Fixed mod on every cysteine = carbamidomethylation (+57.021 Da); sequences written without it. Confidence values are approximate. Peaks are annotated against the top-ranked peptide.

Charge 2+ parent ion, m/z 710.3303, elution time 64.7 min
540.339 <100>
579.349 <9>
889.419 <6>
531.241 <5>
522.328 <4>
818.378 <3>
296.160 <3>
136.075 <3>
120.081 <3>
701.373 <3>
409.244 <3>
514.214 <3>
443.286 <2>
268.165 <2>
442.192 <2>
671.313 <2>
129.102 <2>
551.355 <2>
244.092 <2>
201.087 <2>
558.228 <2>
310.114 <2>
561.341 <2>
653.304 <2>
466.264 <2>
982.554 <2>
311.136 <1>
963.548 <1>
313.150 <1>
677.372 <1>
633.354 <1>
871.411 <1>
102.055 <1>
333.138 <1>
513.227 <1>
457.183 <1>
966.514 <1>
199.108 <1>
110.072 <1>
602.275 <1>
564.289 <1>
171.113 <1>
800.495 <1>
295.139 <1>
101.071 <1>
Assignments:
102.055 → imm(E)
110.072 → imm(H)
120.081 → imm(F)
201.087 → y2-18
310.114 → b3
333.138 → y3
457.183 → b4
513.227 → y5-18
514.214 → y5-17
531.241 → y5
558.228 → b5
602.275 → y6
653.304 → b6-18
671.313 → b6
818.378 → b7
871.411 → b8-18
889.419 → b8
Matches:
* DGHFTLFAPTNEA, probability 0.99
Modified residues: none | Monoisotopic mass: 1418.6466 Da | Mass error: -0.4 ppm | Share of listed intensity explained: 19% | Protein match: Periostin (POSTN, Q15063) | Residues: 266-278 | Protein's organism: Homo sapiens | Measured neutral mass: 1418.646 Da

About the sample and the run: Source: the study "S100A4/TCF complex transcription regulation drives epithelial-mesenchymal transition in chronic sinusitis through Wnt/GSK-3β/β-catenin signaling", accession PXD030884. This sample is of Homo sapiens origin. Recorded for this sample: material: nasal mucosa tissue; clinical group: chronic rhinosinusitis. The protease used was trypsin. For these measurements the instrument was Q Exactive HF and fragmentation was done by HCD.